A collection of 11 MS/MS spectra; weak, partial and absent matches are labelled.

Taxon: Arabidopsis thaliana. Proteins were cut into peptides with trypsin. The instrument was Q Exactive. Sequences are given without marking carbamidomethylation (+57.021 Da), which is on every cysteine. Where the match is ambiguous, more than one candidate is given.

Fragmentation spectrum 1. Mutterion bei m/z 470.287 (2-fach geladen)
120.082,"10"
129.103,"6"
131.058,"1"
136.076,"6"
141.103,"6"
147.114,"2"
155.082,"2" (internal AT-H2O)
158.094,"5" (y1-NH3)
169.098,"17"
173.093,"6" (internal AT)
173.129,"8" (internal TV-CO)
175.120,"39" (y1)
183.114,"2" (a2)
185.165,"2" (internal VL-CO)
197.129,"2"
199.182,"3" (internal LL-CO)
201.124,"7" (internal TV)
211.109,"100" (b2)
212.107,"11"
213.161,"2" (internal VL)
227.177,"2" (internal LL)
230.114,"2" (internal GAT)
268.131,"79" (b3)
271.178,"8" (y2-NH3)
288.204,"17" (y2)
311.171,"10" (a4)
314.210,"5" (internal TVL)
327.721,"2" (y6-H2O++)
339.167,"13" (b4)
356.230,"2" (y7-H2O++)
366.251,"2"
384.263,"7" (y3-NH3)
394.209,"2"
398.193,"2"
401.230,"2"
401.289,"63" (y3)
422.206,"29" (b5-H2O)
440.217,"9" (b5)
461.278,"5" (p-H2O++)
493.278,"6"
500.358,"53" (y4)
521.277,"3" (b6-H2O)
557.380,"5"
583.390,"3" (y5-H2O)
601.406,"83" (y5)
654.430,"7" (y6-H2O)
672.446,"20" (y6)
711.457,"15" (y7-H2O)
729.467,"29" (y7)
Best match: LN(-nh3)GATVLLR, 75%

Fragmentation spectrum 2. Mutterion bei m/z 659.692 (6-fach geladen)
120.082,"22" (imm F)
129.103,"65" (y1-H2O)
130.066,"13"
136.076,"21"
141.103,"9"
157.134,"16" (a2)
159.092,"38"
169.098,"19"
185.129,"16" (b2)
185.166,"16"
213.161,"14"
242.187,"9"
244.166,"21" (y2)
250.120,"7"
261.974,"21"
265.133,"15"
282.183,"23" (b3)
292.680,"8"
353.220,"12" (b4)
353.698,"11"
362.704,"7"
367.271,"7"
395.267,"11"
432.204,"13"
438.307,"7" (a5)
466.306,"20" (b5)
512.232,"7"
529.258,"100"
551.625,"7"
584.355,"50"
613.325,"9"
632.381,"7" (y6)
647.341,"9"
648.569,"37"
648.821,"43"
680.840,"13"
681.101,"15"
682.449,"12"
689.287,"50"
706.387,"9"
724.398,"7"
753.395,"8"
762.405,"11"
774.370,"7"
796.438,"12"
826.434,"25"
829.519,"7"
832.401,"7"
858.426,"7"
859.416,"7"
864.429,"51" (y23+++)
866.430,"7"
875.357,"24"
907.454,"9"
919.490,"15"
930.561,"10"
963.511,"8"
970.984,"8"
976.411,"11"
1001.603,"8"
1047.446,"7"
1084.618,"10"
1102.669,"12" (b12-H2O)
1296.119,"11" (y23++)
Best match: IAPALIAGNSLVLKPPTQGAVSCLHMVHCFHLAGFPK as its M+1 isotope, 60%

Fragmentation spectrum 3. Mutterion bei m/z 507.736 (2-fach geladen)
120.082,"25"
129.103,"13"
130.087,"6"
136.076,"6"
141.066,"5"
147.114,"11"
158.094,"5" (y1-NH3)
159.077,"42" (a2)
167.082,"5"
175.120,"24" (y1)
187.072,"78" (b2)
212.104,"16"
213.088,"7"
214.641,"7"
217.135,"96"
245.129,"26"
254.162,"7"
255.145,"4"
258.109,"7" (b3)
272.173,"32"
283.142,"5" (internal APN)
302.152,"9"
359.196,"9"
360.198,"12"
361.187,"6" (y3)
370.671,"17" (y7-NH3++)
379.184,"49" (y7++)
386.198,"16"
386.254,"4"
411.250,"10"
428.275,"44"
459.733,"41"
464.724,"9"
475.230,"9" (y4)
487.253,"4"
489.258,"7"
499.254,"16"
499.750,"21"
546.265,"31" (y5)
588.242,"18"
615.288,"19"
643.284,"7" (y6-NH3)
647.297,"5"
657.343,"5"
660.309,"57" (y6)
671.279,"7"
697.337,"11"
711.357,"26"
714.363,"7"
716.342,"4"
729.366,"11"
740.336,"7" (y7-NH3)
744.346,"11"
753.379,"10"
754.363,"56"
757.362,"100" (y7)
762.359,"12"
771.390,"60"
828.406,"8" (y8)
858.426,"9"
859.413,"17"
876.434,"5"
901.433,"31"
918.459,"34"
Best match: DAAPNANS(fo)AR, 85%

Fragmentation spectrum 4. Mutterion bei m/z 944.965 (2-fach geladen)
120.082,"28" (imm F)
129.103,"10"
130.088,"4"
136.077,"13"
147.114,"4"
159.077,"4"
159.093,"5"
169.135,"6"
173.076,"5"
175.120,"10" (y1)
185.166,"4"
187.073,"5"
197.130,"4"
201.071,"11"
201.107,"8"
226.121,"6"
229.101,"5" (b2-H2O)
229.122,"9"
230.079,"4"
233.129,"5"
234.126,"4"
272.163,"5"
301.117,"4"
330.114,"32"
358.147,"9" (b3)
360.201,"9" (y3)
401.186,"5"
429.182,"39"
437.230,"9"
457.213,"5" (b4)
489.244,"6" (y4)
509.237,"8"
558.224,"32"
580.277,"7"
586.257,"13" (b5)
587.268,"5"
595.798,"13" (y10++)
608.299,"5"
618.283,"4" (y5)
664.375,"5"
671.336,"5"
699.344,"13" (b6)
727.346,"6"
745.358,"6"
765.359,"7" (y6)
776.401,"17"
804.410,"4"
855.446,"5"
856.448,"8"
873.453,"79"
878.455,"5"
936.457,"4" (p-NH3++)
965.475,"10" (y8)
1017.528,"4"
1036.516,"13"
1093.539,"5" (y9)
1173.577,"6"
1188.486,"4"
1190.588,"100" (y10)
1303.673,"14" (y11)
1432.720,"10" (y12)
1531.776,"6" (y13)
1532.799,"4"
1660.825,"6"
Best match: M(ox)VE(-h2o)VEIPQSLFEEQGR, 30%

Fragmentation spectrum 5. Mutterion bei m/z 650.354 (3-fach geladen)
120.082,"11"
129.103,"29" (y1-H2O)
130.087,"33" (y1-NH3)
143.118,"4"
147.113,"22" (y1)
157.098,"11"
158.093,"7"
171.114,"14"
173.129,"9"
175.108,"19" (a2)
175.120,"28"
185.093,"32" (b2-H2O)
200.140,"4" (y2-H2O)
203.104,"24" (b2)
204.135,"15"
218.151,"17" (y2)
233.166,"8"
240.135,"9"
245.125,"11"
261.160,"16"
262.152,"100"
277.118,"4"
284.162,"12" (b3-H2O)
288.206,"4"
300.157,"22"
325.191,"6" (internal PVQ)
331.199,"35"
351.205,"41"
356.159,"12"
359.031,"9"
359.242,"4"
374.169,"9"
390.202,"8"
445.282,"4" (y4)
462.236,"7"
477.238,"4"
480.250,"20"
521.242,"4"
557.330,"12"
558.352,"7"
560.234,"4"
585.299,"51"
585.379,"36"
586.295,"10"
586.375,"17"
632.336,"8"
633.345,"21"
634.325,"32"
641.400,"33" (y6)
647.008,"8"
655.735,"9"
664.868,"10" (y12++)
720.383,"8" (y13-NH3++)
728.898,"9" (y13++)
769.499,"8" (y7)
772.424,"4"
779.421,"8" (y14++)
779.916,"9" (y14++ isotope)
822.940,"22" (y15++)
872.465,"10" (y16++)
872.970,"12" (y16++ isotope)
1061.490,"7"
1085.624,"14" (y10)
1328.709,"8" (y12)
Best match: TTVSTQNESTQKPVQVAK as its M+3 isotope, 99%

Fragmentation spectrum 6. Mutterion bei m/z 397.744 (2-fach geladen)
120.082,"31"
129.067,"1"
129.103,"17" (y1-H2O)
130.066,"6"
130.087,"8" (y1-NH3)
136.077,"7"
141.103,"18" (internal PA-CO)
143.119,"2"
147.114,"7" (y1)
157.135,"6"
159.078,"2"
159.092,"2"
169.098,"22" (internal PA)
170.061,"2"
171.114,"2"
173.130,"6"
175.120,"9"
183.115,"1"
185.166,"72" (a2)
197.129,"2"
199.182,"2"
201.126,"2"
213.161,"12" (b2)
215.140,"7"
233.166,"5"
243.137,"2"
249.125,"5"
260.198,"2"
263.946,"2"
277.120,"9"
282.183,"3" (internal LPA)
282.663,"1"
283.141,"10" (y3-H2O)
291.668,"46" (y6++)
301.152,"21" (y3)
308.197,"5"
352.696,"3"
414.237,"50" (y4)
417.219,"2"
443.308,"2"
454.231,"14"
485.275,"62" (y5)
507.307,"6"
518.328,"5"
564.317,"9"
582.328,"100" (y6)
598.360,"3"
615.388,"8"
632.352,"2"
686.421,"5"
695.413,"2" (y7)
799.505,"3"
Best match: VLPALN(-nh3)GK, 70%

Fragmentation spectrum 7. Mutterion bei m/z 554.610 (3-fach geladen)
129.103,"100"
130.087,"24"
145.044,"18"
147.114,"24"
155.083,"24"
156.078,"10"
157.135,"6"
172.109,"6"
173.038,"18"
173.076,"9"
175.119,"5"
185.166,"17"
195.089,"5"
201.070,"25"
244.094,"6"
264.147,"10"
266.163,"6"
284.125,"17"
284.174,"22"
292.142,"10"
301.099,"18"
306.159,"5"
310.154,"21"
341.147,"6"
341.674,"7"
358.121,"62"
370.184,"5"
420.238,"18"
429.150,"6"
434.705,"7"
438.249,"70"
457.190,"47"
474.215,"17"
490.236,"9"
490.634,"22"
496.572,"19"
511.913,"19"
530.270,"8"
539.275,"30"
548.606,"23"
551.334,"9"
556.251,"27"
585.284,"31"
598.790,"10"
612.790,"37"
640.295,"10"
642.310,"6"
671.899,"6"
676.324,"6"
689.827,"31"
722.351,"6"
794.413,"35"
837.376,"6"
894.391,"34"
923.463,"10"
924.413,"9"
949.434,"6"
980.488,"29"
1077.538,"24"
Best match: no peptide assigned

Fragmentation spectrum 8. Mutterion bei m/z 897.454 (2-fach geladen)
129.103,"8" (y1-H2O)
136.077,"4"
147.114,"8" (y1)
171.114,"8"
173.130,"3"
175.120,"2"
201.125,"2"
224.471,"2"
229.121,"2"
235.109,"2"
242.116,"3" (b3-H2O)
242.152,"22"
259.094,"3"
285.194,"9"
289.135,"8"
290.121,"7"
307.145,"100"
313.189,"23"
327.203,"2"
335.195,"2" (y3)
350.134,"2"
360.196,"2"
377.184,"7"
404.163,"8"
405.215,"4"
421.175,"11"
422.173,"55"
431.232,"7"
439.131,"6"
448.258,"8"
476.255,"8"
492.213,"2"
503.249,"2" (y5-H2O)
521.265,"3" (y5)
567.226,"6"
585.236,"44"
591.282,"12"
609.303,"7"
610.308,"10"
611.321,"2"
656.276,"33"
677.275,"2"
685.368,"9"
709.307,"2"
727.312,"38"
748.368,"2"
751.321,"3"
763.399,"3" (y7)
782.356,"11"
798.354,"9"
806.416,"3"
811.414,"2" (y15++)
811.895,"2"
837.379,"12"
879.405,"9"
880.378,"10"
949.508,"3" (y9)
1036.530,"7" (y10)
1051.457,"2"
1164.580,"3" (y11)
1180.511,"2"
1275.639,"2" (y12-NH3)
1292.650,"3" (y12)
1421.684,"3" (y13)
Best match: ATSIEQQSSVNKGESTK, 90%

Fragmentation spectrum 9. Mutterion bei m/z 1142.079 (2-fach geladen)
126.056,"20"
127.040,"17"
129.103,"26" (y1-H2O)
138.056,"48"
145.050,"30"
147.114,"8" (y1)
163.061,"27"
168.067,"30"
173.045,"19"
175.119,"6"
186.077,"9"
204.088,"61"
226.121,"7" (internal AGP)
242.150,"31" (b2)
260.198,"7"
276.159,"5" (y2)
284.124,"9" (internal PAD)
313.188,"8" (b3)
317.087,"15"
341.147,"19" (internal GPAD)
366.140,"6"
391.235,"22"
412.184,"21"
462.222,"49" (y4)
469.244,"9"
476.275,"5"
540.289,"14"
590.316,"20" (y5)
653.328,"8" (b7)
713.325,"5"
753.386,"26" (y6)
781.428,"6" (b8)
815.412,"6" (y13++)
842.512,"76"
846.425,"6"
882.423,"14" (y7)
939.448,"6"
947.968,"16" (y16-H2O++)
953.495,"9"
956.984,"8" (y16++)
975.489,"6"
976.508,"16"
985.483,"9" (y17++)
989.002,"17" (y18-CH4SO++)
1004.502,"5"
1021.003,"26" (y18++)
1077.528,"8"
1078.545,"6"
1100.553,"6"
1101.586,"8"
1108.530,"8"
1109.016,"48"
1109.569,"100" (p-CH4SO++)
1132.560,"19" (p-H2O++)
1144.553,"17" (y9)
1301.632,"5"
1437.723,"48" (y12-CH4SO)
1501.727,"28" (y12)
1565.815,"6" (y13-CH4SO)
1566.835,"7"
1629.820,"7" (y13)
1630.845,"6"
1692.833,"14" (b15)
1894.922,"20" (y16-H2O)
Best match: IQAGPADKPM(ox)IYVEYKGEEK as its M+1 isotope, 98%

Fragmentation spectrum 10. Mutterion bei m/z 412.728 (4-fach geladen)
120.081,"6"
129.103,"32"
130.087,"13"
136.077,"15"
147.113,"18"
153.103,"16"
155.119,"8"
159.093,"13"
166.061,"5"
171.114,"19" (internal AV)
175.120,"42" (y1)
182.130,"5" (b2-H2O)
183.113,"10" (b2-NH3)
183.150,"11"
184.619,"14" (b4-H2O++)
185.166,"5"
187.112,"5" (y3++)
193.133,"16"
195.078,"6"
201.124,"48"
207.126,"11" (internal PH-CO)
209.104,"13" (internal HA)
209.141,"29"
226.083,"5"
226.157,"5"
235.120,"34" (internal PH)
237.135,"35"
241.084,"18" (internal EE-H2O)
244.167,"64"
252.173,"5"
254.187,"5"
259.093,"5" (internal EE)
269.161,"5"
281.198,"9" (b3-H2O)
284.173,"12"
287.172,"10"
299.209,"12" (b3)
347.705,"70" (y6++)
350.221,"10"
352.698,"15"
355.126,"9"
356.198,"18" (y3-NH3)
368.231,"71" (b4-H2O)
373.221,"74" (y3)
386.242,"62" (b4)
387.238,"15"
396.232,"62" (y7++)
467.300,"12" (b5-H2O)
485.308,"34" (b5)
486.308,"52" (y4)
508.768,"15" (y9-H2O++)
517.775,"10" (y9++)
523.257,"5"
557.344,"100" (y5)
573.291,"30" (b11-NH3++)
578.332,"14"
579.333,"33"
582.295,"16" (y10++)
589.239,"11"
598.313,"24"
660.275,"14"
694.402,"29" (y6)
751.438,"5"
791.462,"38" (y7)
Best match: KAVSVEENPHAIPTR, 99%

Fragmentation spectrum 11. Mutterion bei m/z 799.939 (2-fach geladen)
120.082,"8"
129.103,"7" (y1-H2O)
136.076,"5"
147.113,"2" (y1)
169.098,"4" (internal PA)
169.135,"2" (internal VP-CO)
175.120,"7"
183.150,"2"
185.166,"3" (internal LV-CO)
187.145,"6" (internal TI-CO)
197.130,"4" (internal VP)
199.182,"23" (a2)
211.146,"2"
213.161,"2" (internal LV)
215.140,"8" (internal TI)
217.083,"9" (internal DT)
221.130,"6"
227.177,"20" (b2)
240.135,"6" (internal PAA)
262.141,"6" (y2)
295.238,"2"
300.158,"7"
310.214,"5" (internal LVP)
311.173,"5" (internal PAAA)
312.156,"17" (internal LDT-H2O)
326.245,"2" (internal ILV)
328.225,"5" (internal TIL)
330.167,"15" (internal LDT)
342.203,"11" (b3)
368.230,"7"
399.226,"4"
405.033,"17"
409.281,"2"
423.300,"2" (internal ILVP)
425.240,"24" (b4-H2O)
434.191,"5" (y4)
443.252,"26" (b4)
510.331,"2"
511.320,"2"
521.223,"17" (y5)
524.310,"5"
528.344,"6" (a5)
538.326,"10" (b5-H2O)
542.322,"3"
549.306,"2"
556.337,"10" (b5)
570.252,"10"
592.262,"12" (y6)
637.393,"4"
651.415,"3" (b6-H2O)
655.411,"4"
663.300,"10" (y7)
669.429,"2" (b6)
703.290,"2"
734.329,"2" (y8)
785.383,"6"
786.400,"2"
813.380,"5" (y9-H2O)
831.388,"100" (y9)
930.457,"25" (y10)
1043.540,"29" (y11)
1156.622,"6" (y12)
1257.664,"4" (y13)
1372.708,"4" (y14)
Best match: LLDTILVPAAASGDS(fo)K, 90%